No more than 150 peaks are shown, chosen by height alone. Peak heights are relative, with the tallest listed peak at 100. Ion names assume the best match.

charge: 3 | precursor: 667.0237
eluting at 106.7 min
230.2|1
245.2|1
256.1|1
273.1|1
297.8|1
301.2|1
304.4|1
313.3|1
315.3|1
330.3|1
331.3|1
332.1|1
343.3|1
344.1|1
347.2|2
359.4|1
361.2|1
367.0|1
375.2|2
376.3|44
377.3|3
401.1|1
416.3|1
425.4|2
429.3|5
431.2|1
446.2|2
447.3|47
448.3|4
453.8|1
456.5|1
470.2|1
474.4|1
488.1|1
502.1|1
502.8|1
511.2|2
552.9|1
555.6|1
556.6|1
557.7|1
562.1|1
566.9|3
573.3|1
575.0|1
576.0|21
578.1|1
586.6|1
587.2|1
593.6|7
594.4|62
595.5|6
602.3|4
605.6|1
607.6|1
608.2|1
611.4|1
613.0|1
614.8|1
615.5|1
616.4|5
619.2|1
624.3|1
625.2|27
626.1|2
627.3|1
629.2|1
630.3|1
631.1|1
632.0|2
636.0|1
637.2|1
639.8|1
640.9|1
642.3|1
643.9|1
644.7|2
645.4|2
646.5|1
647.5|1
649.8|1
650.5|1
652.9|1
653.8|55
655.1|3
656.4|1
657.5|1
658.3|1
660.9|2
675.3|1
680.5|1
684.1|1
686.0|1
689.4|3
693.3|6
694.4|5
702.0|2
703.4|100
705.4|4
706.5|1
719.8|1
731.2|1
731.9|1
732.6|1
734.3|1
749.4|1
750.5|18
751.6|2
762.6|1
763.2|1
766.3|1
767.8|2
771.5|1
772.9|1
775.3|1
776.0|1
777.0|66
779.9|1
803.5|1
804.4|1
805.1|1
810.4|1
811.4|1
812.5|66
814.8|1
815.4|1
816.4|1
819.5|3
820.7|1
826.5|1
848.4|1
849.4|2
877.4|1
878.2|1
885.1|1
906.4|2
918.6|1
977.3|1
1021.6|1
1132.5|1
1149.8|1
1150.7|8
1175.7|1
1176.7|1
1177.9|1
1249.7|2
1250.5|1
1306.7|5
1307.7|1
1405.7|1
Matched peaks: y1 376.3, y2 447.3, y3 594.4, y4 693.3, y5 750.5, b4 705.4, b5 819.5, b6 906.4, b7^2+ 511.2, b8^2+ 576.0, b9 1249.7, b9^2+ 625.2, b10 1306.7, b10^2+ 653.8, b11^2+ 703.4, b12^2+ 777.0, b13^2+ 812.5, b8-H2O^2+ 566.9, b9-H2O^2+ 616.4, b10-H2O^2+ 644.7, b12-H2O^2+ 767.8, y1 M+1 377.3, y2 M+1 448.3, y3 M+1 595.5, b4 M+1 706.5, y5 M+1 751.6, b5 M+1 820.7, b9 M+1 1250.5, b10 M+1 1307.7
Likeliest peptide: (tmt)-AQFENSDEVGVFAK(tmt) - almost certain, 99%
Precursor error: +1.4 ppm
Explained intensity: 84%
Measured neutral mass: 1998.049 Da

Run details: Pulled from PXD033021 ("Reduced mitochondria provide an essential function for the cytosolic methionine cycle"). The analysed material came from Paratrimastix pyriformis. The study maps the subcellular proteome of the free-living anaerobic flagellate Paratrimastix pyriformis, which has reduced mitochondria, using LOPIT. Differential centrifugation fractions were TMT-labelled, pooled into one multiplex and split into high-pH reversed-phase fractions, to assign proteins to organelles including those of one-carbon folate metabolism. Experimental condition: material: cells; tmt channels: differential centrifugation subcellular fractions (LOPIT). The proteins underwent trypsin digestion. The fragmentation method was CID, and the measurements were made on Orbitrap Fusion. MS2 resolution: low (0.5 m/z tolerance).